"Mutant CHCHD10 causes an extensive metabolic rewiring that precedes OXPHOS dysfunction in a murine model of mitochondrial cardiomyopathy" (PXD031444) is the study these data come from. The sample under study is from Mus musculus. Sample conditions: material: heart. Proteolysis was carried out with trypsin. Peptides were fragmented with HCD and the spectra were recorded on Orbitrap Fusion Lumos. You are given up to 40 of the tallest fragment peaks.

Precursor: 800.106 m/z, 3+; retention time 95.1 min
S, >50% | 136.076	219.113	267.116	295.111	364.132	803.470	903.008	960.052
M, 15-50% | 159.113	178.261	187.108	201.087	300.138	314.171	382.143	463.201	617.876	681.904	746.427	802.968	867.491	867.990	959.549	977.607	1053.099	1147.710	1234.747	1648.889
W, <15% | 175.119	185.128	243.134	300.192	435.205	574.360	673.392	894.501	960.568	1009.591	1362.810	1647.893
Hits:
1. YMSVIAELEQSGLGAELK[TMTpro]R - 99%
Modifications: a TMTpro tag on K18 | Theoretical neutral mass: 2397.2898 Da | Explained intensity: 82% | Bond coverage: 12 of 18 | Measured neutral mass: 2397.296 Da | Order not shown by the fragments: Y1-M2, G12-L13, G14-K18
Explained peaks: 364.132: b3-H2O+, 267.116: a2+, 903.008: y14++, 295.111: b2+, 136.076: Y immonium, 803.470: y12++ iso1, 960.052: y15++ iso1, 802.968: y12++, 867.990: y13++ iso1, 746.427: y11++, 382.143: b3+, 867.491: y13++, 959.549: y15++, 1234.747: y9+, 681.904: y10++, 463.201: b4-H2O+, 977.607: y6+, 617.876: y9++, 314.171: int IAE, 1147.710: y8+, 201.087: int AE, 159.113: int SV-CO, 187.108: int SV, 300.192: int SVI, 175.119: y1+, 673.392: y10-NH3++, 185.128: int IA, 243.134: int EL, 894.501: y14-NH3++, 1362.810: y10+, 574.360: y8++